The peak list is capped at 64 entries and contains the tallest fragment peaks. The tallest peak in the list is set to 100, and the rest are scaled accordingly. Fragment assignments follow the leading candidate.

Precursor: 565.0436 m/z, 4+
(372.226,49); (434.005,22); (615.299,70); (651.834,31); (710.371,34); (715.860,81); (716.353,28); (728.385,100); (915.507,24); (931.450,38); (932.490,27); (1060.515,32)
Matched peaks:
372.226	y3 +PQK
1060.515	y8
651.834	y10²⁺ +IE
715.860	y12²⁺ +GA
615.299	b5
728.385	b6 +L
710.371	b6-H2O
Hits:
1. KELDELVGAIEEHFFQPQK (0.90)
Chemical formula: C103H157N25O32 | Matched intensity: 74% | Source protein: Phosphopentomutase (Pgm2, Q7TSV4) | Residues the ladder does not order: K1-E5, G8-A9, I10-E11, E12-Q16, P17-K19

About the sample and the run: The sample under study is from Mus musculus. Proteolysis: trypsin. Setup: Orbitrap Exploris 480, HCD.